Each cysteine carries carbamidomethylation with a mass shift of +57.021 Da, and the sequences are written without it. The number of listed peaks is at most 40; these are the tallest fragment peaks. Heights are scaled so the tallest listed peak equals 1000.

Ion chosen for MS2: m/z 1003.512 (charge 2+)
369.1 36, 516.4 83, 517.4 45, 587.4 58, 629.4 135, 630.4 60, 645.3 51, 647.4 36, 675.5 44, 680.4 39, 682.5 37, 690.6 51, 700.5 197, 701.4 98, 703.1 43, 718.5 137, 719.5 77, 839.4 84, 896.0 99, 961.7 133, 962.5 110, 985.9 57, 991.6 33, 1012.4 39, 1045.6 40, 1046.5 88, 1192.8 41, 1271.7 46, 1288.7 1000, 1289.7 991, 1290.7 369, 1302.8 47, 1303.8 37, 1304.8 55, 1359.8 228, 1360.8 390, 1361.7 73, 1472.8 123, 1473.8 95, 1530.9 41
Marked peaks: 961.7 -> y8; 1288.7 -> y11 +PDD; 1359.8 -> y12 +A; 680.4 -> y12++; 1472.8 -> y13 +L; 839.4 -> y15++ +GF; 896.0 -> y16++ +I; 647.4 -> b6; 718.5 -> b7 +A; 1045.6 -> b10 +PDD; 1530.9 -> b14; 587.4 -> y10-H2O++; 1271.7 -> y11-NH3; 516.4 -> b5-H2O; 629.4 -> b6-H2O; 700.5 -> b7-H2O; 690.6 -> a7; 701.4 -> b7-H2O M+1; 1289.7 -> y11 M+1; 1473.8 -> y13 M+1
Proposed sequence: SEIGFLAPDDPQFIDTIK
Chance of being right: 90%
Alternative assignments: none found
Mods: none
Formula: C92H140N20O30
Share of listed intensity explained: 68%
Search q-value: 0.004
Organism: Acanthamoeba castellanii
Neutral mass: 2005.009 Da
Peptide ends: one end was not made by the enzyme
Order not fixed by the main ion series: S1-E2, G4-F5, P8-D10, P11-I14, D15-K18

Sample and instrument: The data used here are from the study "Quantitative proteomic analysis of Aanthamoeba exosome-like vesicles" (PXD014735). organism=Acanthamoeba castellanii. EVs isolated from cell-free PYG culture medium by centrifugation and exosome isolation reagent; 10 µg protein reduced, alkylated, trypsin digested in solution, desalted; nanoLC-LTQ-Orbitrap, CID, label-free. Conditions of this sample: strain: ATCC 30010; material: extracellular vesicles from culture supernatant; medium: PYG medium (proteose peptone yeast extract glucose); extract: exosome-like vesicle protein, trypsin digest, desalted. Digested with trypsin. Instrument: LTQ Orbitrap (fragmentation by CID). The fragment scans are low resolution (about ±0.5 m/z).